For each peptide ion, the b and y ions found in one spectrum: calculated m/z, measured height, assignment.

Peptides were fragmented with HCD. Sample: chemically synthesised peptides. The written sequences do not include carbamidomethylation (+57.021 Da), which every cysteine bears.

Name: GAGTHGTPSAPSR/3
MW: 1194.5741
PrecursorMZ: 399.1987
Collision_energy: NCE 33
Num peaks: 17
129.07 12 b2
175.12 30 y1
180.11 26 y3++
262.15 18 y2
307.67 9 y6++
340.16 5 b8++
359.20 100 y3
424.19 6 b5
430.24 30 y4
455.23 5 y9++
481.22 5 b6
517.27 38 y5
534.27 4 y11++
582.26 20 b7
614.33 26 y6
715.37 4 y7
772.39 13 y8

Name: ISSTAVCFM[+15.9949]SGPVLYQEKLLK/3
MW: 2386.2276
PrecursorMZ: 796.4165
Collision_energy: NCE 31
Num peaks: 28
147.11 30 y1
201.12 53 b2
260.20 24 y2
373.28 16 y3
460.24 8 b5
501.38 18 y4
517.82 6 y8++
630.42 19 y5
644.39 8 y11++
687.90 14 y12++
758.48 25 y6
761.42 23 y13++
834.96 45 y14++
914.97 100 y15++
921.54 69 y7
964.50 45 y16++
1000.02 27 y17++
1034.62 51 y8
1050.55 9 y18++
1094.06 36 y19++
1133.69 6 y9
1137.58 37 y20++
1230.75 61 y10
1287.77 49 y11
1374.80 63 y12
1521.83 21 y13
1668.90 16 y14
1828.93 9 y15

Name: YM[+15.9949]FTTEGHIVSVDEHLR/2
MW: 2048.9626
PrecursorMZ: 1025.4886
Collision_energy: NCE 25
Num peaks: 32
175.12 22 y1
288.20 11 y2
311.11 26 b2
425.26 18 y3
458.17 12 b3
554.30 64 y4
559.22 11 b4
669.33 28 y5
695.86 7 y12++
746.38 11 y13++
768.40 15 y6
789.31 9 b6
796.90 19 y14++
855.43 83 y7
870.44 76 y15++
943.96 21 y16++
954.50 100 y8
983.39 43 b8
1067.58 62 y9
1096.48 58 b9
1195.55 45 b10
1204.64 33 y10
1261.66 69 y11
1282.58 10 b11
1390.71 31 y12
1491.76 20 y13
1496.67 37 b13
1592.80 11 y14
1625.72 17 b14
1739.87 9 y15
1762.77 7 b15
1875.86 10 b16

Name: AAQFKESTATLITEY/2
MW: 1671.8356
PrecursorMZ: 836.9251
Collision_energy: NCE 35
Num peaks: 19
136.07 59 imm Y
143.08 37 b2
182.08 88 y1
271.14 100 b3
412.17 38 y3
418.21 49 b4
432.22 10 b8++
467.74 9 b9++
518.26 42 b10++
525.26 10 y4
546.30 19 b5
675.35 44 b6
681.87 13 b13++
762.38 30 b7
863.43 25 b8
934.46 43 b9
1035.51 81 b10
1148.59 54 b11
1261.68 6 b12